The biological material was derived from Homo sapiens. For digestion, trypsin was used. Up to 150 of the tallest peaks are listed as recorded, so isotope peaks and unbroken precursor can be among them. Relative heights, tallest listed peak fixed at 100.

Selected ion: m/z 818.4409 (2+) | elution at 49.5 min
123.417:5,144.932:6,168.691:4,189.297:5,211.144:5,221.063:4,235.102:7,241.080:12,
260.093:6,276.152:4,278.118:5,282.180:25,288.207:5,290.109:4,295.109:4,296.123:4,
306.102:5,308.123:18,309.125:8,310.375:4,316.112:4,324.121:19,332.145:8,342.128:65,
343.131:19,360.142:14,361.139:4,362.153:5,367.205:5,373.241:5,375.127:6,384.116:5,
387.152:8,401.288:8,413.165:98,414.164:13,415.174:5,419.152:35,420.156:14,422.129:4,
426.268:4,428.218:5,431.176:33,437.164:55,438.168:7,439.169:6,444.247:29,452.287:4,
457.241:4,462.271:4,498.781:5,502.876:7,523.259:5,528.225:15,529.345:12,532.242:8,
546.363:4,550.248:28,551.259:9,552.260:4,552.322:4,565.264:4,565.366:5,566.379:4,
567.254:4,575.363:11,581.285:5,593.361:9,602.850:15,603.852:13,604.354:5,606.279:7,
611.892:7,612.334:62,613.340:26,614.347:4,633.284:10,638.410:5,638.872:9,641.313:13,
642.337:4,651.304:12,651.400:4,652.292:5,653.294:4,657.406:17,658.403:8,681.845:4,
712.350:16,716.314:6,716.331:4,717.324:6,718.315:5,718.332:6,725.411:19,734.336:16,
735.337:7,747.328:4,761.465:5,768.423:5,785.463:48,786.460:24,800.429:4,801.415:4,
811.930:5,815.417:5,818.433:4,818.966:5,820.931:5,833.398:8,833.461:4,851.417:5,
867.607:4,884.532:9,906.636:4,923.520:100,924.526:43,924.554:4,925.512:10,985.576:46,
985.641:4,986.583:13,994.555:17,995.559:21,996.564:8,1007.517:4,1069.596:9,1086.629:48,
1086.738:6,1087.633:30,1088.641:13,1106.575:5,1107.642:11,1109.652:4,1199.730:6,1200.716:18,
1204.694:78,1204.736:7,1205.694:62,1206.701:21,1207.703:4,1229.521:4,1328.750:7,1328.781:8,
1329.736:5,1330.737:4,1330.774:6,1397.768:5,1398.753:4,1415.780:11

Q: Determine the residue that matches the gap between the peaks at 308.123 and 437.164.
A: Gap 129.041: glutamate (E), residue mass 129.043.

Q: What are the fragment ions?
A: [(288.21, "y2"), (401.29, "y3"), (529.35, "y4"), (657.41, "y5"), (785.46, "y6"), (884.53, "y7"), (985.58, "y8"), (1086.63, "y9"), (1199.73, "y10"), (1328.75, "y11"), (1415.78, "y12"), (308.12, "b2"), (437.16, "b3"), (550.25, "b4"), (651.30, "b5"), (851.42, "b7"), (768.42, "y6-NH3"), (1069.60, "y9-NH3"), (1397.77, "y12-H2O"), (1398.75, "y12-NH3"), (290.11, "b2-H2O"), (419.15, "b3-H2O"), (532.24, "b4-H2O"), (633.28, "b5-H2O"), (734.34, "b6-H2O"), (833.40, "b7-H2O"), (818.43, "p^2"), (457.24, "internal TVQQ"), (309.13, "b2 13C"), (420.16, "b3-H2O 13C"), (438.17, "b3 13C"), (658.40, "y5 13C"), (735.34, "b6-H2O 13C"), (786.46, "y6 13C"), (986.58, "y8 13C"), (1087.63, "y9 13C"), (1088.64, "y9 13C2")]

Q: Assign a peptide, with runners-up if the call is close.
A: [+57.0215]-YSELTTVQQQLIR
Confidence in the match: probable